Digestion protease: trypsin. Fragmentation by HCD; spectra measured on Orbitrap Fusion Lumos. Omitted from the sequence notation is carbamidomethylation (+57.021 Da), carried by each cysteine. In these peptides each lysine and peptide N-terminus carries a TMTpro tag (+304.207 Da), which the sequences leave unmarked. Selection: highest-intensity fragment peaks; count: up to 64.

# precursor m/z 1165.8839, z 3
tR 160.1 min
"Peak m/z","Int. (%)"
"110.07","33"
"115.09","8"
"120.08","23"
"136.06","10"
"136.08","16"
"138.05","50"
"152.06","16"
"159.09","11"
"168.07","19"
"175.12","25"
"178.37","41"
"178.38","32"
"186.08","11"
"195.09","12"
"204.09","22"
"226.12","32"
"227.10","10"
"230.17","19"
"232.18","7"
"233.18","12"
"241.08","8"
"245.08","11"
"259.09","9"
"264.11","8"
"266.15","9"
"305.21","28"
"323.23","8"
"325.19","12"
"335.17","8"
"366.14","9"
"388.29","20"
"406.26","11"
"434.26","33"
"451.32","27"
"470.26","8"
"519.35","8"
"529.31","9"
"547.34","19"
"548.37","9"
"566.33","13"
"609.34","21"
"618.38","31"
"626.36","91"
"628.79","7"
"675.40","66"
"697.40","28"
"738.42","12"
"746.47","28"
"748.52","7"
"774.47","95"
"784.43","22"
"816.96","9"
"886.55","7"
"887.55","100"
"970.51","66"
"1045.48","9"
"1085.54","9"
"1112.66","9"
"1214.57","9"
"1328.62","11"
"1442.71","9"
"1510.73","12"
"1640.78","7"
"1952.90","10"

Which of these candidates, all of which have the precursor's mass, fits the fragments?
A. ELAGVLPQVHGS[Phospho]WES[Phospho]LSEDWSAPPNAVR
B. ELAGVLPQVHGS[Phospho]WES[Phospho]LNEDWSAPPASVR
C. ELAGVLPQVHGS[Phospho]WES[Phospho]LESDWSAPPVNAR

ELAGVLPQVHGS[Phospho]WES[Phospho]LNEDWSAPPASVR (B). b and y ions matched to peaks: 9 for A, 16 for B and 9 for C.

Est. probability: 0.99
Peak annotations: [(110.07, "imm H"), (159.09, "imm W"), (175.12, "y1+"), (195.09, "int(HG)"), (226.12, "int(PQ)"), (245.08, "int(ED)"), (266.15, "int(APP)"), (305.21, "cleaved tag"), (325.19, "int(PQV)"), (406.26, "a1+"), (434.26, "b1+"), (519.35, "a2+"), (529.31, "y5+"), (547.34, "b2+"), (609.34, "y6-NH3+"), (618.38, "b3+"), (626.36, "y6+"), (675.40, "b4+"), (697.40, "y7+"), (746.47, "a5+"), (774.47, "b5+"), (784.43, "y8+"), (887.55, "b6+"), (970.51, "y9+"), (1085.54, "y10+"), (1112.66, "b8+"), (1214.57, "y11+"), (1328.62, "y12+"), (1510.73, "y14-H3PO4+")]